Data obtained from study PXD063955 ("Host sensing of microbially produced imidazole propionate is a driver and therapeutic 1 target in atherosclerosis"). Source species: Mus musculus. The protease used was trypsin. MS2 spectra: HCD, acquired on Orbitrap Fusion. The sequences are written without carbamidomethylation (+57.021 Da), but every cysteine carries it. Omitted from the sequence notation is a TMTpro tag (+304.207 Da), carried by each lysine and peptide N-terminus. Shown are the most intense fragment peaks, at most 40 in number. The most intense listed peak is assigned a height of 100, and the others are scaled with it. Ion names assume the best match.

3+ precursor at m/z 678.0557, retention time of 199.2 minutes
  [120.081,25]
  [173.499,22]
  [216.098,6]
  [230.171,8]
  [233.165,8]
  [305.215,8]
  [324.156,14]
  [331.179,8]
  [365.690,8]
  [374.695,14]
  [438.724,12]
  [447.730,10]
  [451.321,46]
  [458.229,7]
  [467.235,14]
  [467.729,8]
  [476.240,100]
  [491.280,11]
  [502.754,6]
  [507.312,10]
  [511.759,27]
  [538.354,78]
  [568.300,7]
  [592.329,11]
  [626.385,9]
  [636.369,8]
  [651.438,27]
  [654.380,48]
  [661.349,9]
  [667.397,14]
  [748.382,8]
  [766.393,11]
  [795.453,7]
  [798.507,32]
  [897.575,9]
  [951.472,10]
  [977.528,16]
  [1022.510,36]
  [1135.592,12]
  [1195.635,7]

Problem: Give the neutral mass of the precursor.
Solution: 2031.145 Da. Working: subtract the proton mass 1.00728 from the m/z, then multiply by 3.

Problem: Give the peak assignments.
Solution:
451.321  y1
538.354  y2
651.438  y3
798.507  y4
897.575  y5
491.280  b2
592.329  b3
766.393  b5
951.472  b7
1022.510  b8
1135.592  b9
661.349  b4-H2O
748.382  b5-H2O
216.098  internal SQ
120.081  imm F
305.215  intact tag

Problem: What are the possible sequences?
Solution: ADTSSQGALVFLSK, 0.99

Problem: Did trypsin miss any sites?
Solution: No missed cleavages.